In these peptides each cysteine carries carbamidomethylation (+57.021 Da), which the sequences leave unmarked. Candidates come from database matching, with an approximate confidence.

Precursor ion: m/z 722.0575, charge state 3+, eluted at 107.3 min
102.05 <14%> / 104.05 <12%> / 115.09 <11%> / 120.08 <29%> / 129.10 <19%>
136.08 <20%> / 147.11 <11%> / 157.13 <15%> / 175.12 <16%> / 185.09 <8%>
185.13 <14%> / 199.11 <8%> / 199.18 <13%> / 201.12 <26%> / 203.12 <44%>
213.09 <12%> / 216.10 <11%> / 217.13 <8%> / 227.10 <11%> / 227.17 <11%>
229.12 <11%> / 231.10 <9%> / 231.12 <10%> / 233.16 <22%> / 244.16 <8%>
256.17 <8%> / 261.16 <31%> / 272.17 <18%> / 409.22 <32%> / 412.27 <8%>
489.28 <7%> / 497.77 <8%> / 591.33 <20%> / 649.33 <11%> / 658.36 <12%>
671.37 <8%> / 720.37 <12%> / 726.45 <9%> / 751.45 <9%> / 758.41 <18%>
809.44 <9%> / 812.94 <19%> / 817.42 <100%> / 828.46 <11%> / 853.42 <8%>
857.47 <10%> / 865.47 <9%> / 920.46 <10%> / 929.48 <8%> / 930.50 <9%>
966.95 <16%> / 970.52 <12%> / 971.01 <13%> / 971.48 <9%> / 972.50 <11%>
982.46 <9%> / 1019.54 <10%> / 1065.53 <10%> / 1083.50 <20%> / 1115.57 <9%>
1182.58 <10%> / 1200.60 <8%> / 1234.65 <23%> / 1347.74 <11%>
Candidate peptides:
* LAAALMHTPLTGGLPETAMIR (prob. 90%)
PTMs: none
Molecular formula: C95H162N26O27S2
Monoisotopic mass: 2163.1544 Da
Error: -1.7 ppm
Cleavages seen: 8 of 20
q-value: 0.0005
Order taken from the database: L1-A2, A4-T8, P9-G13, T17-I20
Annotated peaks:
102.05 <14%> E immonium / 104.05 <12%> M immonium / 115.09 <11%> ? / 120.08 <29%> ? / 129.10 <19%> ?
136.08 <20%> ? / 147.11 <11%> ? / 157.13 <15%> a2 / 175.12 <16%> y1 / 185.09 <8%> ?
185.13 <14%> b2 / 199.11 <8%> ? / 199.18 <13%> ? / 201.12 <26%> ? / 203.12 <44%> ?
213.09 <12%> ? / 216.10 <11%> internal-TGG / 217.13 <8%> ? / 227.10 <11%> ? / 227.17 <11%> ?
229.12 <11%> ? / 231.10 <9%> ? / 231.12 <10%> ? / 233.16 <22%> ? / 244.16 <8%> ?
256.17 <8%> b3 / 261.16 <31%> ? / 272.17 <18%> ? / 409.22 <32%> y7++ / 412.27 <8%> ?
489.28 <7%> ? / 497.77 <8%> ? / 591.33 <20%> y5 / 649.33 <11%> ? / 658.36 <12%> ?
671.37 <8%> ? / 720.37 <12%> y6 / 726.45 <9%> ? / 751.45 <9%> ? / 758.41 <18%> ?
809.44 <9%> b8 / 812.94 <19%> ? / 817.42 <100%> y7 / 828.46 <11%> ? / 853.42 <8%> ?
857.47 <10%> ? / 865.47 <9%> ? / 920.46 <10%> ? / 929.48 <8%> ? / 930.50 <9%> y8
966.95 <16%> ? / 970.52 <12%> y9-NH3 / 971.01 <13%> ? / 971.48 <9%> ? / 972.50 <11%> ?
982.46 <9%> ? / 1019.54 <10%> ? / 1065.53 <10%> ? / 1083.50 <20%> ? / 1115.57 <9%> ?
1182.58 <10%> ? / 1200.60 <8%> ? / 1234.65 <23%> b13 / 1347.74 <11%> b14

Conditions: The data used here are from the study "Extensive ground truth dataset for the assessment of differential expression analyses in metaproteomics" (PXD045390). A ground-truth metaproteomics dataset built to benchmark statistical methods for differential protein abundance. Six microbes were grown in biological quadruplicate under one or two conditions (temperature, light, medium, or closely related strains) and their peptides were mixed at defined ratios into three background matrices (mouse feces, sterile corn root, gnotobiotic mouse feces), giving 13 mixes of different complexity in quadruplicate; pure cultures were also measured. Enzymatic digestion was performed using trypsin. Fragmentation: HCD; instrument: Orbitrap Exploris 480.